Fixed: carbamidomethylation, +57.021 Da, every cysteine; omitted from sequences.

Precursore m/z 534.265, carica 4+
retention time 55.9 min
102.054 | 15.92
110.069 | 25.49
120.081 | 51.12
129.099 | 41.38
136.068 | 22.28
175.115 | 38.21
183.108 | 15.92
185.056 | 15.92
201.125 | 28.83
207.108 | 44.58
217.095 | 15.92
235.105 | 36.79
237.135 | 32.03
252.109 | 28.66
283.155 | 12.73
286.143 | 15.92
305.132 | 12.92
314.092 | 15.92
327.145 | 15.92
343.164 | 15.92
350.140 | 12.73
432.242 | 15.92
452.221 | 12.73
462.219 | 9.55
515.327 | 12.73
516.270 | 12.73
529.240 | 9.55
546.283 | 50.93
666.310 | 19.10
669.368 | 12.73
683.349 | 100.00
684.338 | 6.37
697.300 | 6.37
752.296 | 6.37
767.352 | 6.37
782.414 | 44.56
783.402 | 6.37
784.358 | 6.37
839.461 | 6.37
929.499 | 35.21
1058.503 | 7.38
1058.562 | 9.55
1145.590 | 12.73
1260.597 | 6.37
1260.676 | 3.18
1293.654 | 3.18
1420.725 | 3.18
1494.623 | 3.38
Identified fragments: 175.115 [y1 +R]; 432.242 [y3 +AW]; 546.283 [y4 +N]; 683.349 [y5 +H]; 782.414 [y6 +V]; 929.499 [y7 +F]; 1058.503 [y8 +E]; 1145.590 [y9 +S]; 1260.597 [y10 +D]; 286.143 [b3 +GVE]; 529.240 [y4-NH3]; 666.310 [y5-NH3]; 129.099 [a2]; 237.135 [int(VH)]; 252.109 [int(HN)]; 350.140 [int(SFD)]; 102.054 [E immonium]; 110.069 [H immonium]; 120.081 [F immonium]
Shortlist:
1) GVEVVGVSFDSEFVHNAWR [99%]
Calculated mass: 2133.0280 Da | Share of listed intensity explained: 60% | Backbone bonds with an ion: 10 of 18 | Precursor neutral mass: 2133.031 Da | Residues whose order the peaks leave open: G1-E3, V4-F9, A17-W18

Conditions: Cleavage enzyme: trypsin.